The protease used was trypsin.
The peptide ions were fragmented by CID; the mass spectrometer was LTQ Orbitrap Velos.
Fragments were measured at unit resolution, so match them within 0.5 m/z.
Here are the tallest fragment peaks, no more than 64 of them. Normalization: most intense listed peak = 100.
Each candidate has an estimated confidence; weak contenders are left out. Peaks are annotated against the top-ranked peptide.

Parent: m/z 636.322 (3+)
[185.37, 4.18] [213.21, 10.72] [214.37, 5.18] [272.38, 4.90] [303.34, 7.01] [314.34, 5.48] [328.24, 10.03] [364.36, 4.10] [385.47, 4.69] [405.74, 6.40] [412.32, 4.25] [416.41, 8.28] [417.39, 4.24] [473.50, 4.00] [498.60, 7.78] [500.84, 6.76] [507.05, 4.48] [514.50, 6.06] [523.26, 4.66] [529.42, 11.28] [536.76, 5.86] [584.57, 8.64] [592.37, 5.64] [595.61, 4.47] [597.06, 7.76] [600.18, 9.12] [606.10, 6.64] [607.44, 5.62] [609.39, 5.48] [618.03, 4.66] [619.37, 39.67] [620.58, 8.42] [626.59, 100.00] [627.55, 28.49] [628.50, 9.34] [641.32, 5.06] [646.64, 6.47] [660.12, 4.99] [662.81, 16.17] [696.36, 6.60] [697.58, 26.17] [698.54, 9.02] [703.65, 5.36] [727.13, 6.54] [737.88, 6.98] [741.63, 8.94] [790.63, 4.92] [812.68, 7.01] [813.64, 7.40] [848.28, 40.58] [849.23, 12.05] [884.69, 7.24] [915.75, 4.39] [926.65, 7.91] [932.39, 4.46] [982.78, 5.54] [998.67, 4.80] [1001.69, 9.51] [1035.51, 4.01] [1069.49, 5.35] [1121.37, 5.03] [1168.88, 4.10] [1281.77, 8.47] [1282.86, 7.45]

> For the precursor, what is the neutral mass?
Mass (neutral) 1905.944 Da, computed as (m/z − 1.00728) × 3.

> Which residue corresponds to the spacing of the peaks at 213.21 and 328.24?
They sit 115.03 apart, and that matches aspartate (D) (residue mass 115.03).

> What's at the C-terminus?
R (arginine).

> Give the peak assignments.
185.37 = a2 | 213.21 = b2 | 303.34 = y2 | 328.24 = b3 | 416.41 = y3 | 529.42 = y4 | 584.57 = b5 | 606.10 = b11++ | 626.59 = y5 | 627.55 = y5 isotope | 641.32 = b12++ | 662.81 = y12++ | 697.58 = y6 | 698.54 = y6 isotope | 790.63 = y14++ | 812.68 = y7 | 848.28 = y15++ | 926.65 = y9 | 1281.77 = b12 | 1282.86 = b12 isotope

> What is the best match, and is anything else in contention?
VLDQQMHEGGDAPLLQR
Estimated confidence: secure
Next best: n/a